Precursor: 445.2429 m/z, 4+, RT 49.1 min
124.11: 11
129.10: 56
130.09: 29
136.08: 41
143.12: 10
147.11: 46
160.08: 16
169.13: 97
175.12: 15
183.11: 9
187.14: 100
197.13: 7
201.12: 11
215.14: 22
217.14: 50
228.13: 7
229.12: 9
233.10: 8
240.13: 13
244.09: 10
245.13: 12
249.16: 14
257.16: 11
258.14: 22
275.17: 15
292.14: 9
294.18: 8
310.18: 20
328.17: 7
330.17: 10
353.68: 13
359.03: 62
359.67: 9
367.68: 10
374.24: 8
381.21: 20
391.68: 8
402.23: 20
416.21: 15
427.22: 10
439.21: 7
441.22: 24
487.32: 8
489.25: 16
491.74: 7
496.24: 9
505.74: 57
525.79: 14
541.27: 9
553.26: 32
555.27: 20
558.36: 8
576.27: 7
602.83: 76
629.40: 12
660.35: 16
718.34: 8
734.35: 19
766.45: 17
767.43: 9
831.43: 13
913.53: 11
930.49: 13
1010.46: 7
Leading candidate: LMTLDPGHFHAALVQK [almost certain, 99%]
Monoisotopic mass: 1776.9345 Da
Error: +4.5 ppm
Intensity explained: 37%
Backbone bonds with an ion: 12 of 15
Measured neutral mass: 1776.942 Da
Order not shown by the fragments: L1-M2, T3-L4, P6-G7
Peak assignments:
124.11: 11 "?"
129.10: 56 "y1-H2O"
130.09: 29 "y1-NH3"
136.08: 41 "?"
143.12: 10 "?"
147.11: 46 "y1"
160.08: 16 "?"
169.13: 97 "?"
175.12: 15 "?"
183.11: 9 "?"
187.14: 100 "?"
197.13: 7 "?"
201.12: 11 "?"
215.14: 22 "?"
217.14: 50 "a2"
228.13: 7 "?"
229.12: 9 "?"
233.10: 8 "?"
240.13: 13 "?"
244.09: 10 "?"
245.13: 12 "b2"
249.16: 14 "?"
257.16: 11 "y2-H2O"
258.14: 22 "y2-NH3"
275.17: 15 "y2"
292.14: 9 "internal PGH"
294.18: 8 "?"
310.18: 20 "?"
328.17: 7 "b3-H2O"
330.17: 10 "internal TLD"
353.68: 13 "?"
359.03: 62 "?"
359.67: 9 "?"
367.68: 10 "?"
374.24: 8 "y3"
381.21: 20 "?"
391.68: 8 "?"
402.23: 20 "y11^3"
416.21: 15 "?"
427.22: 10 "internal TLDP"
439.21: 7 "internal PGHF"
441.22: 24 "?"
487.32: 8 "y4"
489.25: 16 "?"
491.74: 7 "?"
496.24: 9 "?"
505.74: 57 "?"
525.79: 14 "y9^2"
541.27: 9 "?"
553.26: 32 "?"
555.27: 20 "?"
558.36: 8 "y5"
576.27: 7 "internal PGHFH"
602.83: 76 "y11^2"
629.40: 12 "y6"
660.35: 16 "y12^2"
718.34: 8 "?"
734.35: 19 "?"
766.45: 17 "y7"
767.43: 9 "?"
831.43: 13 "?"
913.53: 11 "y8"
930.49: 13 "?"
1010.46: 7 "?"

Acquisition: Sample origin: Maribacter sp. MAR_2009_72. Sample details: strain: MAR_2009_72 (DSM 29384); material: cells; medium: HaHa_100V with 0.3 g/L casamino acids; treatment: galactose; dose: 2 g/L; time: harvest at OD600 0.25. Enzyme: trypsin. Instrument: Q Exactive HF (fragmentation by HCD).